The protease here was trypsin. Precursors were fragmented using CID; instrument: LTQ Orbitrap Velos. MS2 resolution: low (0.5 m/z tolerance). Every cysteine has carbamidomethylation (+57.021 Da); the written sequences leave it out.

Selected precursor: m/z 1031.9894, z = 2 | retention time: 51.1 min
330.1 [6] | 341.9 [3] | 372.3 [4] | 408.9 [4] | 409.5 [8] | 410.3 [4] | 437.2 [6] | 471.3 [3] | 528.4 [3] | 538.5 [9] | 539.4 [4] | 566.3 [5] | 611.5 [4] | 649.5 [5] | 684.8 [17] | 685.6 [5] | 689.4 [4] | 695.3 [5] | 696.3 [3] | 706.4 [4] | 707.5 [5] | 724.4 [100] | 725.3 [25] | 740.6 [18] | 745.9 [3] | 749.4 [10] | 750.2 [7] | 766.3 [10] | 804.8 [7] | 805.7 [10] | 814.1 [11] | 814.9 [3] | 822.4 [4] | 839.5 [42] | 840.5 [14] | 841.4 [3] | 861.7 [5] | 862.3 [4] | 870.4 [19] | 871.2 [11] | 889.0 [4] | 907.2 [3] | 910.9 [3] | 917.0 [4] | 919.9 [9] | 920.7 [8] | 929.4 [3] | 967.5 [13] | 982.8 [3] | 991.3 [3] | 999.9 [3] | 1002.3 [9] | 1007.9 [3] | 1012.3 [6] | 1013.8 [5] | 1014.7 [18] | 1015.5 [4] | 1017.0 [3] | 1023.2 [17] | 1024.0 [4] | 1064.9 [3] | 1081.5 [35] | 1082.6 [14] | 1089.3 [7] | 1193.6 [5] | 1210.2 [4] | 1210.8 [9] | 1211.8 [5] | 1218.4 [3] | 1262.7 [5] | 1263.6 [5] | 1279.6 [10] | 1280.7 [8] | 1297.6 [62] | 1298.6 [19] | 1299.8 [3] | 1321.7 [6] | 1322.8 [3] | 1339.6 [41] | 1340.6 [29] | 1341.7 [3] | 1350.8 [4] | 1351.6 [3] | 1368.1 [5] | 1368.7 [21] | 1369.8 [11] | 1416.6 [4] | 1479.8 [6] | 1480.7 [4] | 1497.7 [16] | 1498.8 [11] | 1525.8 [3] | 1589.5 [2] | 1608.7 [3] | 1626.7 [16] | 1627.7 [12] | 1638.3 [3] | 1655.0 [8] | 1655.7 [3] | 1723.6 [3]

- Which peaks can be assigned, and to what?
  437.2: b4
566.3: b5
684.8: y11++
695.3: b6
706.4: y5-H2O
724.4: y5
725.3: y5 iso1
749.4: b7-NH3 or y12++
766.3: b7
814.1: y13++
822.4: y6-NH3
839.5: y6
840.5: y6 iso1
870.4: y14++
919.9: y15++
967.5: y7
1023.2: parent-H2O++
1081.5: y8
1082.6: y8 iso1
1193.6: y9-NH3
1279.6: y10-H2O
1280.7: y10-H2O iso1
1297.6: y10
1298.6: y10 iso1
1321.7: b12-H2O
1339.6: b12
1340.6: b12 iso1
1368.7: y11
1369.8: y11 iso1
1497.7: y12
1498.8: y12 iso1
1525.8: b13
1608.7: y13-H2O
1626.7: y13
1627.7: y13 iso1

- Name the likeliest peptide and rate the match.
  [-17.0265]-QIVIEEASENKDWESFR
Conf.: near certain, 99%

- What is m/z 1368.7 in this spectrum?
  m/z 1368.7, ion y11, the last 11 residues (ASENKDWESFR), charge 1+.

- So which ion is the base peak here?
  m/z 724.4 corresponds to y5, i.e. the last 5 residues (WESFR), charge 1+.

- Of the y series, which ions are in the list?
  y5, y6, y7, y8, y10, y11, y12, y13, y14 and y15.

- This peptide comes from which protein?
  Cofilin (BN1723_015113, A0A0G4MRA0), residues 181 to 197 (other genes whose proteins hold it: 1).